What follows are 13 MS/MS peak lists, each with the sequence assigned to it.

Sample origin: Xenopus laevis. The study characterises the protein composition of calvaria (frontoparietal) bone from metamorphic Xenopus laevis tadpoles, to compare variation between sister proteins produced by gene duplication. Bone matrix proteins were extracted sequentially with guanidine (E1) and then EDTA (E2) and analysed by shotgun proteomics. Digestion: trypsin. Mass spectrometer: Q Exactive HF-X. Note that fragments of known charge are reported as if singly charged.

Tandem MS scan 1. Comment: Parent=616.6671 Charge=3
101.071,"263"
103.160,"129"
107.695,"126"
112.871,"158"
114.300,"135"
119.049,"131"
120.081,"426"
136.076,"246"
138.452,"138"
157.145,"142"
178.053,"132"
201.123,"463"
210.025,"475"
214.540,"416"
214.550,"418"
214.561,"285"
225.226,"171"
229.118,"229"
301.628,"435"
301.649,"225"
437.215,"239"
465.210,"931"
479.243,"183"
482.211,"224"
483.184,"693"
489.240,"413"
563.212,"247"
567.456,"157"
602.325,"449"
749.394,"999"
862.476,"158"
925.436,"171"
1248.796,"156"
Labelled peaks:
m/z 489.240: y(4)+
m/z 602.325: y(5)+ +L
m/z 749.394: y(6)+ +F
m/z 862.476: y(7)+ +L
m/z 229.118: b(2)+ +DL
m/z 201.123: a(2)+
m/z 101.071: immonium Q
m/z 120.081: immonium F
Proposed peptide: DLQGLTSLSALFLNNNK (prob. 90%)

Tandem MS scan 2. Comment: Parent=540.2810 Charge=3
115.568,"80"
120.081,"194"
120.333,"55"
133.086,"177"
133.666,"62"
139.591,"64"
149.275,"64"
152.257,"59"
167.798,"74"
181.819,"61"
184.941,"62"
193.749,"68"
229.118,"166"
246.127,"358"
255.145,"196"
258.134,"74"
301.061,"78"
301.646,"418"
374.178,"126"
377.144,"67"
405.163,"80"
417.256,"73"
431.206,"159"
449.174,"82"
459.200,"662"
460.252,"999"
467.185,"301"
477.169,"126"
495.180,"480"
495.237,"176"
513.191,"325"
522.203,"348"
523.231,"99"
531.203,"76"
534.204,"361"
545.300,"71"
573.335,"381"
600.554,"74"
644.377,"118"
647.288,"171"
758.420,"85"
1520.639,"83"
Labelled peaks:
m/z 460.252: y(4)+
m/z 573.335: y(5)+ +I
m/z 644.377: y(6)+ +A
m/z 758.420: y(7)+ +N
m/z 405.163: b(3)+ +C[Carbamidomethyl]IM
m/z 534.204: b(4)+ +E
m/z 647.288: b(5)+ +I
m/z 255.145: y(2)-NH3+
m/z 246.127: a(2)+
m/z 374.178: int IME
Proposed peptide: C[Carbamidomethyl]IMEILTNAISTPR (prob. 85%) / C[Carbamidomethyl]IMEILTNALSTPR (prob. 15%)

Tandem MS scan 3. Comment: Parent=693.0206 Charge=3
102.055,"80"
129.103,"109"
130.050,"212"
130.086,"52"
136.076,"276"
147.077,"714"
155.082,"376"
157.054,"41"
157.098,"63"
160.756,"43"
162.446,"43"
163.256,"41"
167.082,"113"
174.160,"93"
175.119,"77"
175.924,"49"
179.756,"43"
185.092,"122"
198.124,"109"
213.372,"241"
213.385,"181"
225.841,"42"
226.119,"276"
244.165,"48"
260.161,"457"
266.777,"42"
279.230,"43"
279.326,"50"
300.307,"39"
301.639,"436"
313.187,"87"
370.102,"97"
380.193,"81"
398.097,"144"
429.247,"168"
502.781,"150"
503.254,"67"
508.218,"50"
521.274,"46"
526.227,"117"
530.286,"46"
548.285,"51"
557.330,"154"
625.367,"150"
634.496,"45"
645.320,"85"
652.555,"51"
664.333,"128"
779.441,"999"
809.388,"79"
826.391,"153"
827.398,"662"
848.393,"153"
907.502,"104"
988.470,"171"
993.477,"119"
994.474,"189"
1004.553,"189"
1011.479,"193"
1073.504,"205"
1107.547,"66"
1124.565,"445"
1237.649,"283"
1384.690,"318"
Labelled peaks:
m/z 429.247: y(5)+
m/z 625.367: y(7)+ +PV
m/z 313.187: y(7)++
m/z 779.441: y(9)+ +PG
m/z 907.502: y(11)+ +GA
m/z 1004.553: y(12)+ +P
m/z 502.781: y(12)++
m/z 526.227: b(7)+
m/z 848.393: b(11)+
m/z 1073.504: b(14)+ +PGA
m/z 129.103: y(1)-H2O+
m/z 130.086: y(1)-NH3+
m/z 508.218: b(7)-H2O+
m/z 226.119: int GPA
m/z 380.193: int PGAPG
m/z 102.055: immonium E
Proposed peptide: GEGGPAGPPGAPGAPGAPGPVGPAGK (prob. 90%)

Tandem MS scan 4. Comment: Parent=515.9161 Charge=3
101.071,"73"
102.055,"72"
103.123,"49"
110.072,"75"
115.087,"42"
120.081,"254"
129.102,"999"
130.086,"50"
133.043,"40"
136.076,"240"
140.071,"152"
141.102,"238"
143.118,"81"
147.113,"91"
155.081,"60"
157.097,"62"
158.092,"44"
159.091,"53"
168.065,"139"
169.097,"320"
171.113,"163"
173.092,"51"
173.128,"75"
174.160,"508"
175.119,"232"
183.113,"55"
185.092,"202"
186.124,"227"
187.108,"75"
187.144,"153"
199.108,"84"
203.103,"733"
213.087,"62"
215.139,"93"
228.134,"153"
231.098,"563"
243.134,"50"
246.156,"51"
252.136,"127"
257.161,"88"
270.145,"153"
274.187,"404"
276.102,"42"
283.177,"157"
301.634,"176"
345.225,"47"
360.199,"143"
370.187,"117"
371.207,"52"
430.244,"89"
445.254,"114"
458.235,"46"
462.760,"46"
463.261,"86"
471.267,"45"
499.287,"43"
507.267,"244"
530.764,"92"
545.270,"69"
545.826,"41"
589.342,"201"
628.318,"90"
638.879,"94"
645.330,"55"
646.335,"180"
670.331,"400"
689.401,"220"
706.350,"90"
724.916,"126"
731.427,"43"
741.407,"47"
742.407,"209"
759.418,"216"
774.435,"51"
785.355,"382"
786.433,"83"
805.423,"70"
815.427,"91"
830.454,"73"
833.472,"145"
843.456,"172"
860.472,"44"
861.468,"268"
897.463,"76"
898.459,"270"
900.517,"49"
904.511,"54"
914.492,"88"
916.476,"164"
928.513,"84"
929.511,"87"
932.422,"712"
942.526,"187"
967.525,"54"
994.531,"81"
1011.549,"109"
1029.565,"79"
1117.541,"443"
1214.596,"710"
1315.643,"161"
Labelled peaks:
m/z 175.119: y(1)+ +R
m/z 246.156: y(2)+ +A
m/z 360.199: y(3)+ +N
m/z 507.267: y(4)+ +F
m/z 670.331: y(5)+ +Y
m/z 785.355: y(6)+ +D
m/z 932.422: y(7)+ +F
m/z 530.764: y(8)++ +K
m/z 1117.541: y(9)+ +G
m/z 1214.596: y(10)+ +P
m/z 1315.643: y(11)+ +T
m/z 231.098: b(2)+ +TE
m/z 158.092: y(1)-NH3+
m/z 213.087: b(2)-H2O+
m/z 203.103: a(2)+
m/z 283.177: int PGK
m/z 430.244: int PGKF
m/z 545.270: int PGKFD
m/z 102.055: immonium E
m/z 120.081: immonium F
m/z 136.076: immonium Y
Proposed peptide: TETPGKFDYFNAR (prob. 99%)

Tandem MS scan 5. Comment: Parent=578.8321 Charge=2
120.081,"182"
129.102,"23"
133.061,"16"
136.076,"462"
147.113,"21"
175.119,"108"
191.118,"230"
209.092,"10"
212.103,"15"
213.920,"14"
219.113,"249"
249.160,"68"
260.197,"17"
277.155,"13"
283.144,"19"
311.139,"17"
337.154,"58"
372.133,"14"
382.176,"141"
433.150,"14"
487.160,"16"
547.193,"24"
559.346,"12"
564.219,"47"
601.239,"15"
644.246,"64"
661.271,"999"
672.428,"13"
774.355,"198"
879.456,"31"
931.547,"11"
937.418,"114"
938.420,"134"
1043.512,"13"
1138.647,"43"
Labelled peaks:
m/z 147.113: y(1)+ +K
m/z 260.197: y(2)+ +I
m/z 559.346: y(5)+ +GIE
m/z 672.428: y(6)+ +L
m/z 931.547: y(9)+ +AST
m/z 129.102: y(1)-H2O+
m/z 209.092: b(2)-NH3+
m/z 879.456: b(9)-H2O+
Proposed peptide: QPASTLGIEIK (prob. 90%)

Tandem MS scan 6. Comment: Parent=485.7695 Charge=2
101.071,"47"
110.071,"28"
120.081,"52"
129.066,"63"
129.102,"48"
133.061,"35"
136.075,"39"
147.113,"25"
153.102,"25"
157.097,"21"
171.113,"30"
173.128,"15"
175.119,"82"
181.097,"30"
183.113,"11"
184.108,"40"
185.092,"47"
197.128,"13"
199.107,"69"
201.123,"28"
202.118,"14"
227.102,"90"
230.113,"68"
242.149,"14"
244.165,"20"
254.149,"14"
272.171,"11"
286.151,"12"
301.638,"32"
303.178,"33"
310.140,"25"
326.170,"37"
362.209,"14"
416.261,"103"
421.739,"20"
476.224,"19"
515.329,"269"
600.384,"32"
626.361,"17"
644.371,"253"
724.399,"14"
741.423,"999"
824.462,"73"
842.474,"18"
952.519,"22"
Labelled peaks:
m/z 175.119: y(1)+ +R
m/z 303.178: y(2)+ +Q
m/z 416.261: y(3)+ +L
m/z 515.329: y(4)+ +V
m/z 644.371: y(5)+ +E
m/z 741.423: y(6)+ +P
m/z 842.474: y(7)+ +T
m/z 421.739: y(7)++
m/z 129.066: b(2)+ +GA
m/z 230.113: b(3)+ +T
m/z 286.151: y(2)-NH3+
m/z 626.361: y(5)-H2O+
m/z 724.399: y(6)-NH3+
m/z 362.209: y(6)-H2O++
m/z 824.462: y(7)-H2O+
m/z 101.071: a(2)+
m/z 202.118: a(3)+
m/z 171.113: int TP-CO
m/z 181.097: int TP-H2O
m/z 199.107: int TP
m/z 227.102: int PE
m/z 242.149: int LQ
m/z 326.170: int PEV
Proposed peptide: GATPEVLQR (prob. 99%)

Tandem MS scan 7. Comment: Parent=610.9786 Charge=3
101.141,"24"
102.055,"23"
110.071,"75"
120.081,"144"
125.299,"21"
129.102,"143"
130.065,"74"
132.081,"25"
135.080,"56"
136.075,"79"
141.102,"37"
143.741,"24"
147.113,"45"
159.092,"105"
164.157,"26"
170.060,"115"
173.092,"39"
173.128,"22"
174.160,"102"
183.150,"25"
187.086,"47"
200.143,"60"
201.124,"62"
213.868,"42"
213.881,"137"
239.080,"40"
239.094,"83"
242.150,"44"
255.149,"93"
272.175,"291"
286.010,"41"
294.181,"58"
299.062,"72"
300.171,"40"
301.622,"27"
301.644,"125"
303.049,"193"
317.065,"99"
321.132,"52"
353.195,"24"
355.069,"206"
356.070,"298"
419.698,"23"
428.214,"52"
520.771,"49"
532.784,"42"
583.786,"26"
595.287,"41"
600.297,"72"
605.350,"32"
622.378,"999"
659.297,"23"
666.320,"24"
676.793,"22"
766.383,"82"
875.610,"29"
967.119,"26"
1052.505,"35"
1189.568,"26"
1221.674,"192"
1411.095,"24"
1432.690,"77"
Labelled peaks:
m/z 147.113: y(1)+ +K
m/z 294.181: y(2)+ +F
m/z 1052.505: y(9)+
m/z 1189.568: y(10)+ +H
m/z 595.287: y(10)++
m/z 1432.690: y(13)+ +TAA
m/z 766.383: y(14)++ +V
m/z 300.171: b(2)+ +WI
m/z 129.102: y(1)-H2O+
m/z 272.175: a(2)+
m/z 102.055: immonium E
m/z 110.071: immonium H
m/z 120.081: immonium F
m/z 159.092: immonium W
Proposed peptide: WIVTAAHC[Carbamidomethyl]LLEGGEFK (prob. 90%)

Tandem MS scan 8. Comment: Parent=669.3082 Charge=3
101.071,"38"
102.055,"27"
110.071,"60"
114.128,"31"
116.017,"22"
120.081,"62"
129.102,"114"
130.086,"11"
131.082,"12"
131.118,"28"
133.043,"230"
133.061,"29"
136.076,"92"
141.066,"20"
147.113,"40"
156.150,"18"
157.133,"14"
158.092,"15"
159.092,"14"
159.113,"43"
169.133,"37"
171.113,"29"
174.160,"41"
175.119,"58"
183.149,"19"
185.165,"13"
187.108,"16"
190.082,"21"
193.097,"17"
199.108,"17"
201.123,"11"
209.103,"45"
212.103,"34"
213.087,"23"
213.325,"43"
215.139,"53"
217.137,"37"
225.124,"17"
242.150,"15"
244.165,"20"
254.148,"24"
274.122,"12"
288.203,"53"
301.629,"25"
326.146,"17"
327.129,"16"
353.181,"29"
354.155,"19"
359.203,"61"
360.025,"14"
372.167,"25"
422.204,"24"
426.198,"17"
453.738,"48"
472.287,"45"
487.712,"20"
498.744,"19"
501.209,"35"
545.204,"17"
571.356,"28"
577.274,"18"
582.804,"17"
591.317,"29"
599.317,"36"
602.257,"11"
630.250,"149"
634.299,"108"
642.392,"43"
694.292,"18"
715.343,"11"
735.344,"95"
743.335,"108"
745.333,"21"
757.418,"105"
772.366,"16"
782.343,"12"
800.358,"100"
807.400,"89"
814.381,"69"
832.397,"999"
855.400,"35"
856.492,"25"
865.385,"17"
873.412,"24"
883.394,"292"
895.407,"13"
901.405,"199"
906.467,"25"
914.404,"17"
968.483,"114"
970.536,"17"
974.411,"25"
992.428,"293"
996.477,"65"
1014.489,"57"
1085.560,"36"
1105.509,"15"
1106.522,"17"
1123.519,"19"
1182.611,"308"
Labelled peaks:
m/z 175.119: y(1)+ +R
m/z 288.203: y(2)+ +L
m/z 577.274: y(4)+ +C[Carbamidomethyl]E
m/z 634.299: y(5)+ +G
m/z 735.344: y(6)+ +T
m/z 832.397: y(7)+ +P
m/z 992.428: y(8)+ +C[Carbamidomethyl]
m/z 1105.509: y(9)+ +L
m/z 209.103: b(2)+ +HA
m/z 372.167: b(3)+ +Y
m/z 501.209: b(4)+ +E
m/z 630.250: b(5)+ +E
m/z 743.335: b(6)+ +L
m/z 800.358: b(7)+ +G
m/z 901.405: b(8)+ +T
m/z 1014.489: b(9)+ +L
m/z 158.092: y(1)-NH3+
m/z 814.381: y(7)-H2O+
m/z 974.411: y(8)-H2O+
m/z 487.712: y(8)-H2O++
m/z 354.155: b(3)-H2O+
m/z 782.343: b(7)-H2O+
m/z 883.394: b(8)-H2O+
m/z 996.477: b(9)-H2O+
m/z 498.744: b(9)-H2O++
m/z 602.257: a(5)+
m/z 715.343: a(6)+
m/z 772.366: a(7)+
m/z 873.412: a(8)+
m/z 171.113: int LG
m/z 199.108: int PT
m/z 215.139: int TL
m/z 274.122: int LC[Carbamidomethyl]
m/z 545.204: int PTGC[Carbamidomethyl]E
m/z 102.055: immonium E
m/z 110.071: immonium H
m/z 133.043: immonium C(cam)
m/z 136.076: immonium Y
Proposed peptide: HAYEELGTLC[Carbamidomethyl]PTGC[Carbamidomethyl]ELR (prob. 99%)

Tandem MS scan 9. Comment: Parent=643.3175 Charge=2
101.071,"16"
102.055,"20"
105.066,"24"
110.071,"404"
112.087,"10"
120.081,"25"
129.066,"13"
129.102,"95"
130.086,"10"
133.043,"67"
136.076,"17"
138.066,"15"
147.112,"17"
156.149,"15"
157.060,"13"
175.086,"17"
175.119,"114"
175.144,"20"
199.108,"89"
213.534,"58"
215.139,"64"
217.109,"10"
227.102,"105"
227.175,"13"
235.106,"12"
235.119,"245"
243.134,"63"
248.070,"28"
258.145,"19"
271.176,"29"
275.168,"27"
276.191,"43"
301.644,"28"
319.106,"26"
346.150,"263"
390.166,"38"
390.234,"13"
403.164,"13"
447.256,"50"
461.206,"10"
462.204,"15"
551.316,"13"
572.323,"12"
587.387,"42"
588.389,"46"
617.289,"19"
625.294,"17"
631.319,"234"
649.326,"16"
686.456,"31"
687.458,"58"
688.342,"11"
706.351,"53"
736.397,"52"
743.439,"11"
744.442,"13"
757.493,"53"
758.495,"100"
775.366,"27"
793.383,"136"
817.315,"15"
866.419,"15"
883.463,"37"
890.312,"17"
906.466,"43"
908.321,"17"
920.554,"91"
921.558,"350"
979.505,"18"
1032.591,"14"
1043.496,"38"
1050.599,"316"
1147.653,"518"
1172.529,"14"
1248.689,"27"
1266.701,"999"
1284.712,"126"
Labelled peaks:
m/z 147.112: y(1)+ +K
m/z 275.168: y(2)+ +Q
m/z 551.316: y(4)+ +YL
m/z 736.397: y(6)+ +GQ
m/z 883.463: y(7)+ +F
m/z 1043.496: y(8)+ +C[Carbamidomethyl]
m/z 1172.529: y(9)+ +E
m/z 243.134: b(2)+ +IE
m/z 403.164: b(3)+ +C[Carbamidomethyl]
m/z 129.102: y(1)-H2O+
m/z 130.086: y(1)-NH3+
m/z 258.145: y(2)-NH3+
m/z 215.139: a(2)+
m/z 101.071: immonium Q
m/z 102.055: immonium E
m/z 120.081: immonium F
m/z 133.043: immonium C(cam)
m/z 136.076: immonium Y
Proposed peptide: IEC[Carbamidomethyl]FGQYLQK (prob. 90%)
Protein's organism: Xenopus laevis

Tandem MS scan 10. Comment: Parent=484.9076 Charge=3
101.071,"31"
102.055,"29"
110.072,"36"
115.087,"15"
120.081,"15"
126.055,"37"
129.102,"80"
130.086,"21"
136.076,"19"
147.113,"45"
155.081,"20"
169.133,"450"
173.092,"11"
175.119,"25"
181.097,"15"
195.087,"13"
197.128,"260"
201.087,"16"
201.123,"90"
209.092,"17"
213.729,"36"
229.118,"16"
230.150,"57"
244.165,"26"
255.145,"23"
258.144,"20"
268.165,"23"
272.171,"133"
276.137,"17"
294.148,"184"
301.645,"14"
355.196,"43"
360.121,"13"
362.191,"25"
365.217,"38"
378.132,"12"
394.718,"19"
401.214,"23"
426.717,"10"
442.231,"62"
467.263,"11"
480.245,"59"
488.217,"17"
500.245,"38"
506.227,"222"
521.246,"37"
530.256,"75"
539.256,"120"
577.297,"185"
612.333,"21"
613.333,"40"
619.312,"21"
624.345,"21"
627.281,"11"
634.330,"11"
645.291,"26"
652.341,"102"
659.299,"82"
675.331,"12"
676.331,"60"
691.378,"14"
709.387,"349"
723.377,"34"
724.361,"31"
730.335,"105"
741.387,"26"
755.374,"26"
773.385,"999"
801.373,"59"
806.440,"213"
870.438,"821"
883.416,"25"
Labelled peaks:
m/z 175.119: y(1)+ +R
m/z 272.171: y(2)+ +P
m/z 401.214: y(3)+ +E
m/z 530.256: y(4)+ +E
m/z 659.299: y(5)+ +E
m/z 730.335: y(6)+ +A
m/z 801.373: y(7)+ +A
m/z 195.087: b(2)+ +HG
m/z 539.256: b(6)+
m/z 652.341: b(7)+ +L
m/z 723.377: b(8)+ +A
m/z 362.191: b(8)++
m/z 255.145: y(2)-NH3+
m/z 577.297: y(11)-H2O++
m/z 521.246: b(6)-H2O+
m/z 634.330: b(7)-H2O+
m/z 624.345: a(7)+
m/z 102.055: immonium E
m/z 110.072: immonium H
Proposed peptide: HGSLSGLAAEEEPR (prob. 99%)
Protein's organism: Xenopus laevis

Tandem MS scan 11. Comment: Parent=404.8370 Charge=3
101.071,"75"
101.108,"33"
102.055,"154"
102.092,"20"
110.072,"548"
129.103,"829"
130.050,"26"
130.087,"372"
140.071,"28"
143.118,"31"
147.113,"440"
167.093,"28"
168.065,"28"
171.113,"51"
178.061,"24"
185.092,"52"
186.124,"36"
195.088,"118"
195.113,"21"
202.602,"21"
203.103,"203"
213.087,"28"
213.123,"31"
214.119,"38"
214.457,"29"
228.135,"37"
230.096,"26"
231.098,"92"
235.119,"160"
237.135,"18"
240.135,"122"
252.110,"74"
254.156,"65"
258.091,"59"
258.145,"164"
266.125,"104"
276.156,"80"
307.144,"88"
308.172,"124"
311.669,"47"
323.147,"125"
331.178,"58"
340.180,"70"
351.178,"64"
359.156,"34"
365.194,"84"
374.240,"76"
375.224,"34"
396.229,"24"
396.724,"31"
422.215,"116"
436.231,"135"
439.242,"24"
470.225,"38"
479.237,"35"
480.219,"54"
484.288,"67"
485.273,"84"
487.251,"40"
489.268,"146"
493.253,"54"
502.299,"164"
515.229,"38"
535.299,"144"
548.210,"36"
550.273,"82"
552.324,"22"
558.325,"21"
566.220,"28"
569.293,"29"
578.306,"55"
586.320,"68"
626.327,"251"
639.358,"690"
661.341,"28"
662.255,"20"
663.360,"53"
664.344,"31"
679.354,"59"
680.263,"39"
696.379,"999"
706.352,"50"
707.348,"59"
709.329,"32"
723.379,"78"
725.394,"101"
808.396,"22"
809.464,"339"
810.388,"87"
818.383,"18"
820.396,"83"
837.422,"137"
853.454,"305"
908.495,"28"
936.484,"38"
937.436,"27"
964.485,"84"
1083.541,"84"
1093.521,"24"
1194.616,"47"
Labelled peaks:
m/z 147.113: y(1)+ +K
m/z 307.144: y(2)+ +C[Carbamidomethyl]
m/z 202.602: y(3)++ +P
m/z 235.119: b(2)+ +HP
m/z 566.220: b(5)+ +SED
m/z 680.263: b(6)+ +N
m/z 129.103: y(1)-H2O+
m/z 130.087: y(1)-NH3+
m/z 515.229: y(4)-H2O+
m/z 548.210: b(5)-H2O+
m/z 662.255: b(6)-H2O+
m/z 101.108: immonium K
m/z 102.055: immonium E
m/z 110.072: immonium H
Proposed peptide: HPSEDNEPC[Carbamidomethyl]K (prob. 99%)
Protein's organism: Xenopus laevis

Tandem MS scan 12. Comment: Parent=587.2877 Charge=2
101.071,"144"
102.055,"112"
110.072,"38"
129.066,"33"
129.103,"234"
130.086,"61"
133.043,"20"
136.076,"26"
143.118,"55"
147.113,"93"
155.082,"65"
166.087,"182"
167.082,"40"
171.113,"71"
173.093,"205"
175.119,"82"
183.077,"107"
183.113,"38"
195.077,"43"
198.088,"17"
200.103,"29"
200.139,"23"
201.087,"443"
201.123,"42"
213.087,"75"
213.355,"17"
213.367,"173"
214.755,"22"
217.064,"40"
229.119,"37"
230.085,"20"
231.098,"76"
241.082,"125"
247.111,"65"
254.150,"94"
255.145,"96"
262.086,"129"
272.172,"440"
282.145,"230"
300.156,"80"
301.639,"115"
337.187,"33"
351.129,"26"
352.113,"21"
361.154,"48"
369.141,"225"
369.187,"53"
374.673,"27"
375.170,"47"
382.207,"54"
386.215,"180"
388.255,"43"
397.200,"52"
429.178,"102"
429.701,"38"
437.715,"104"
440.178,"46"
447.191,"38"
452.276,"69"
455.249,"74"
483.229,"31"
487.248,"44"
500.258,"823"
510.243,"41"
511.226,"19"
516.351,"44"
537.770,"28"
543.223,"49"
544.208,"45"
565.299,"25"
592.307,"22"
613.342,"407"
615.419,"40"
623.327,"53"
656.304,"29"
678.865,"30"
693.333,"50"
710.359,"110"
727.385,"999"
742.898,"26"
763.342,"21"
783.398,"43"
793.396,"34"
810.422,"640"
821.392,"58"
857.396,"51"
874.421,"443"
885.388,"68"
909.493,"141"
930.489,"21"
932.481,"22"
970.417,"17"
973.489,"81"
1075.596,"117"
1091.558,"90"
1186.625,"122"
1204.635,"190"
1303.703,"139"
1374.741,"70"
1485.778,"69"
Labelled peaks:
m/z 175.119: y(1)+ +R
m/z 272.172: y(2)+ +P
m/z 386.215: y(3)+ +N
m/z 500.258: y(4)+ +N
m/z 613.342: y(5)+ +I
m/z 727.385: y(6)+ +N
m/z 874.421: y(7)+ +M[Oxidation]
m/z 437.715: y(7)++
m/z 973.489: y(8)+ +V
m/z 487.248: y(8)++
m/z 201.087: b(2)+ +EA
m/z 300.156: b(3)+ +V
m/z 447.191: b(4)+ +M[Oxidation]
m/z 255.145: y(2)-NH3+
m/z 369.187: y(3)-NH3+
m/z 483.229: y(4)-NH3+
m/z 710.359: y(6)-NH3+
m/z 810.422: y(7)-CH4SO+
m/z 857.396: y(7)-NH3+
m/z 909.493: y(8)-CH4SO+
m/z 455.249: y(8)-CH4SO++
m/z 183.077: b(2)-H2O+
m/z 282.145: b(3)-H2O+
m/z 429.178: b(4)-H2O+
m/z 543.223: b(5)-H2O+
m/z 544.208: b(5)-NH3+
m/z 656.304: b(6)-H2O+
m/z 102.055: a(1)+
m/z 173.093: a(2)+
m/z 143.118: int AV-CO
m/z 171.113: int AV
m/z 247.111: int VM[Oxidation]
m/z 262.086: int M[Oxidation]N
m/z 361.154: int VM[Oxidation]N
m/z 375.170: int M[Oxidation]NI
Proposed peptide: EAVM[Oxidation]NINNPR (prob. 99%)

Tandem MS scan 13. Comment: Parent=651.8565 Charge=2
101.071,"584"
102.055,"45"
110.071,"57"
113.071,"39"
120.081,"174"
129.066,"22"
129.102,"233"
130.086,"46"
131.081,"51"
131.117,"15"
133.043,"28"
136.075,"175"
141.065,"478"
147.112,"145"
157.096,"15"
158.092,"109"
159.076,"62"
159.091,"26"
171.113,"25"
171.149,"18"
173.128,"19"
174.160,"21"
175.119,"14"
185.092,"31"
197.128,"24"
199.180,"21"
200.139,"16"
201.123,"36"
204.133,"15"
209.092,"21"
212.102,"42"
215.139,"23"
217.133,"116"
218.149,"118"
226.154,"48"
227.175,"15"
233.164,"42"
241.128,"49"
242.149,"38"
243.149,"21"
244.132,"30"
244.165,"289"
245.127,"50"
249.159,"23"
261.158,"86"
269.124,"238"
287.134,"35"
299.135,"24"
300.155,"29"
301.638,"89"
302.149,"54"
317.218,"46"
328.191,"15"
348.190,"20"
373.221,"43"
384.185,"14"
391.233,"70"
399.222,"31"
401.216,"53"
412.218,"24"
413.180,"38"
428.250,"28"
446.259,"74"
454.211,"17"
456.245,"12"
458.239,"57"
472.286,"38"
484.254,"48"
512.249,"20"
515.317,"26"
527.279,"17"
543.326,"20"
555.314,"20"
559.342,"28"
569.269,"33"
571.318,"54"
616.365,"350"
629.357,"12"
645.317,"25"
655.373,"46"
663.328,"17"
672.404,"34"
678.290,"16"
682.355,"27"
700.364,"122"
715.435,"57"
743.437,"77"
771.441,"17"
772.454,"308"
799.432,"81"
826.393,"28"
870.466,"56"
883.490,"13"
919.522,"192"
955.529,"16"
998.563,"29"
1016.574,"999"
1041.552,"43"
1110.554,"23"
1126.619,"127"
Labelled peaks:
m/z 147.112: y(1)+ +K
m/z 218.149: y(2)+ +A
m/z 317.218: y(3)+ +V
m/z 446.259: y(4)+ +E
m/z 559.342: y(5)+ +I
m/z 616.365: y(6)+ +G
m/z 715.435: y(7)+ +V
m/z 772.454: y(8)+ +G
m/z 919.522: y(9)+ +F
m/z 1016.574: y(10)+ +P
m/z 159.076: b(2)+ +GT
m/z 287.134: b(3)+ +Q
m/z 384.185: b(4)+ +P
m/z 129.102: y(1)-H2O+
m/z 130.086: y(1)-NH3+
m/z 200.139: y(2)-H2O+
m/z 201.123: y(2)-NH3+
m/z 428.250: y(4)-H2O+
m/z 998.563: y(10)-H2O+
m/z 1126.619: y(11)-H2O+
m/z 141.065: b(2)-H2O+
m/z 269.124: b(3)-H2O+
m/z 131.081: a(2)+
m/z 157.096: int GV
m/z 171.113: int GI
m/z 217.133: int PF-CO
m/z 245.127: int PF
m/z 300.155: int GIE
m/z 302.149: int PFG
m/z 399.222: int VGIE
m/z 401.216: int PFGV
m/z 458.239: int PFGVG
m/z 571.318: int PFGVGI
m/z 101.071: immonium Q
m/z 102.055: immonium E
m/z 120.081: immonium F
Proposed peptide: GTQPFGVGIEVAK (prob. 99%)